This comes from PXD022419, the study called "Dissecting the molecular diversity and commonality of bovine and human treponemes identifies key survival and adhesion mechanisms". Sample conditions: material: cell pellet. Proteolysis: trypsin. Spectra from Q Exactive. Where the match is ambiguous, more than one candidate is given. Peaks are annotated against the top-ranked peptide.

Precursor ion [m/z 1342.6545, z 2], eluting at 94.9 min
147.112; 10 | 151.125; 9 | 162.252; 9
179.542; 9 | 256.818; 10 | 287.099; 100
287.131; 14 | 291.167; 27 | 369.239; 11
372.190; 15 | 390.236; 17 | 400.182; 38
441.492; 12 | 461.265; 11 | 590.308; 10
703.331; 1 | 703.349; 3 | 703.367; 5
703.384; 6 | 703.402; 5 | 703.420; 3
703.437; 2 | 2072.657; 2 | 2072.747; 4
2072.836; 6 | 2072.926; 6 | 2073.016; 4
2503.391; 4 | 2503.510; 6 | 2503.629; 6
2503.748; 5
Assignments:
| m/z | ion |
|---|---|
| 147.112 | y1 +K |
| 291.167 | y3 +SG |
| 390.236 | y4 +V |
| 461.265 | y5 +A |
| 590.308 | y6 +E |
| 703.402 | y7 +I |
| 287.099 | b3 +DGN |
| 400.182 | b4 +I |
| 372.190 | a4 |
Best hit: DGNIITGC[+57.0215]GAGAAEEFSFALIEAVSGK (good, 90%)
Mods: carbamidomethylation on C8
Elemental formula: C116H182N30O41S
Calculated mass: 2683.2799 Da